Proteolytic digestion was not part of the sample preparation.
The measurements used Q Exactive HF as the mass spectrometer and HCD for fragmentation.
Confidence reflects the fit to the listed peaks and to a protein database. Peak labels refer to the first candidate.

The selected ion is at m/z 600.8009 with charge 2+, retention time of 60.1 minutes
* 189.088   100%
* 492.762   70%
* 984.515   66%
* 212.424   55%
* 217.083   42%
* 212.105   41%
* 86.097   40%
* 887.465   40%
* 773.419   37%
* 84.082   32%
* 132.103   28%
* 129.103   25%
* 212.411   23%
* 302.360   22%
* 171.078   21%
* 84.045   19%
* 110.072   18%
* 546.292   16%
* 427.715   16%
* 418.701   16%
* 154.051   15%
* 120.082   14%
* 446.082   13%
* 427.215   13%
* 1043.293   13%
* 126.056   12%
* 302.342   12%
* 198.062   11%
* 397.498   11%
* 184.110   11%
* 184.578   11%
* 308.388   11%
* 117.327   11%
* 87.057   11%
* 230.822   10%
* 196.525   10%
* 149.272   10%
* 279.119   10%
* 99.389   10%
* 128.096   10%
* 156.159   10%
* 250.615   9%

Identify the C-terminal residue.
Leucine or isoleucine (L/I).

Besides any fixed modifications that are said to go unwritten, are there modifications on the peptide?
No, none to report.

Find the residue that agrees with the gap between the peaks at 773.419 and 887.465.
The difference is 114.046, which corresponds to asparagine (N), residue mass 114.043.

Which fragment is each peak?
y1 +L (132.103); y4 +REE (546.292); y6 +NL (773.419); y7 +N (887.465); y8 +P (984.515); y8++ (492.762); b2 +SE (217.083); a2 (189.088); internal-PN-CO (184.110); internal-PN (212.105); Imm-E-H2O (84.045); Imm-L/I (86.097); Imm-N (87.057)

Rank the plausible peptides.
SEPNNLREEL
Posterior probability: 0.99
Close rivals: n/a

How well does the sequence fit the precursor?
The expected m/z is 600.7964, making the error +7.5 ppm.